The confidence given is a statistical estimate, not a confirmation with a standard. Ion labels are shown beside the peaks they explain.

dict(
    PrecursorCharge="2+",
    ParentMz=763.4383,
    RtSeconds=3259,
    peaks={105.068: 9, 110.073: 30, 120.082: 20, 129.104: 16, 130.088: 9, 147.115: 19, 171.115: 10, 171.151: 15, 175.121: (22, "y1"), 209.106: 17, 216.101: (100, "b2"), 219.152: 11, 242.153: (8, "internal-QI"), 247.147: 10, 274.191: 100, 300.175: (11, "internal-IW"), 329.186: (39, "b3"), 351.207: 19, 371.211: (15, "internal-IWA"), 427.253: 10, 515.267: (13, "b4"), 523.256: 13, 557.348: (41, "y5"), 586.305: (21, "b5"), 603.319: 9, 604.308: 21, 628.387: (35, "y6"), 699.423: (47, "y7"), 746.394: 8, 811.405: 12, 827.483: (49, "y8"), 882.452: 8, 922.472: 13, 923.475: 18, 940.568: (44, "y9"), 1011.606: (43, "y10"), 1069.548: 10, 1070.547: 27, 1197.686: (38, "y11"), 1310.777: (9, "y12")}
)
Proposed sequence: SQIWALQAAPTALR
Confidence: confident
Precursor mass error: +13.6 ppm; Share of listed intensity explained: 55%; Backbone bonds with an ion: 9 of 13; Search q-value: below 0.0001; Organism: Leuconostoc gelidum; Order not fixed by the main ion series: S1-Q2, P10-L13

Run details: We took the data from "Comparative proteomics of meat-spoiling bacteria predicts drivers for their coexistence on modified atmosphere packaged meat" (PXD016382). Protease used: trypsin. Instrument and fragmentation method: Q Exactive HF-X, HCD.